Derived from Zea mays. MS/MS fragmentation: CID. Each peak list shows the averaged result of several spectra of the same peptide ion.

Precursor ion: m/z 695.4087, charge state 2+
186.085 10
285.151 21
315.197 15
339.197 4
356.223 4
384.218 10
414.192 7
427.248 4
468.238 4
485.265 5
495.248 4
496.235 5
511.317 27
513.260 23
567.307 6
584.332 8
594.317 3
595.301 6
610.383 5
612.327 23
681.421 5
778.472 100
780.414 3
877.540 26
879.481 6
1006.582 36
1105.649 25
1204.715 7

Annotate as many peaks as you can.
* 315.197 = y3 +PAK
* 511.317 = y5 +PV
* 610.383 = y6 +V
* 681.421 = y7 +A
* 778.472 = y8 +P
* 877.540 = y9 +V
* 1006.582 = y10 +E
* 1105.649 = y11 +V
* 1204.715 = y12 +V
* 186.085 = b2 +GQ
* 285.151 = b3 +V
* 384.218 = b4 +V
* 513.260 = b5 +E
* 612.327 = b6 +V
* 780.414 = b8 +PA
* 879.481 = b9 +V
* 495.248 = b5-H2O
* 496.235 = b5-NH3
* 594.317 = b6-H2O
* 595.301 = b6-NH3
* 356.223 = a4
* 485.265 = a5
* 584.332 = a6
* 427.248 = internal VVEV

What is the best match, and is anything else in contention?
GQVVEVPAVPVPAK
Confidence in the match: 0.99
Lower-ranked matches: nothing close